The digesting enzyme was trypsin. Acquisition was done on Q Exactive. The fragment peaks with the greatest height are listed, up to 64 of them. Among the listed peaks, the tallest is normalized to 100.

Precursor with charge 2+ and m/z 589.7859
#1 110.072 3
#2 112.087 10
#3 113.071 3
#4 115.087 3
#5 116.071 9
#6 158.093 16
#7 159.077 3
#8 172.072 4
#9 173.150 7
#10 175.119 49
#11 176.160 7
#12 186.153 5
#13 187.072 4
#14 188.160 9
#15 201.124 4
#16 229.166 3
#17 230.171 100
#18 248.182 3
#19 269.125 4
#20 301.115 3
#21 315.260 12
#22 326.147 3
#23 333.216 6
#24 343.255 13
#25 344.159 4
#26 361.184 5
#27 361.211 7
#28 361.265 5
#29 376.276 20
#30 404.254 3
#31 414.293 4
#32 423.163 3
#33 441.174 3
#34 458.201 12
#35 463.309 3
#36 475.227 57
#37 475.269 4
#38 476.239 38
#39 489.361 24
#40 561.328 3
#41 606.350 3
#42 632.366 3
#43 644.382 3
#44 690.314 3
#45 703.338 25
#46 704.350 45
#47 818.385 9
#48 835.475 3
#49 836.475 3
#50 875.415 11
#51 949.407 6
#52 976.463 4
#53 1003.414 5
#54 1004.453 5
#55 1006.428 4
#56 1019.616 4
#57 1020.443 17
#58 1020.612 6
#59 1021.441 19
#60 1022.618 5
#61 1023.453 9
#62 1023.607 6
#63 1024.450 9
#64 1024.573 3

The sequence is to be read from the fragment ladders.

Precursor m/z 589.7859, charge 2+, neutral mass 1177.557 Da.

Stepping through the y ions from the C-terminus, beginning from water plus a proton (19.018):
y1 175.119: +156.101 = R
y ion 361.184: +186.065 = a mass that would fit W, or A + D, or E + G
y ion 475.227: +114.043 = N
y ion 703.338: +228.111 = a mass that would fit D + L/I, or E + V, or M + P
Subtracting the last y ion from MH+: 475.23 = a mass that would fit D + M, after taking off the terminal +229.16

Reading from the N-terminal end, the b series starts at a proton (1.007):
b1 361.211: +360.204 = M with the terminal +229.16
b2 476.239: +115.028 = D
b4 704.350: +228.111 = a mass that would fit D + L/I, or E + V, or M + P
b6 875.415: +171.065 = a mass that would fit G + N
b7 1004.453: +129.038 = E
Spacing between the final b ion and MH+ minus water: 156.10 = R

b 875.415 plus y 361.184 differs from the neutral mass plus two protons by 57.03 = G

From these steps alone: (+229.16)-MD{228.111}NGER.

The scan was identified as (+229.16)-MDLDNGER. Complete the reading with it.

The gap of 228.111 is LD, calculated 228.111.
The whole peptide comes to 1177.560 Da, against 1177.557 measured.

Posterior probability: 0.99
Assigned peaks: Imm-R-NH3 (112.09) | y1-NH3 (158.09) | internal GE-CO (159.08) | internal NG (172.07) | y1 (175.12) | internal GE (187.07) | intact tag (230.17) | internal NGE (301.12) | a1 (333.22) | y3-NH3 (344.16) | y3 (361.18) | b1 (361.21) | y4-NH3 (458.20) | y4 (475.23) | b2 (476.24) | a3 (561.33) | y6 (703.34) | b4 (704.35) | b6 (875.42) | a7 (976.46) | b7 (1004.45)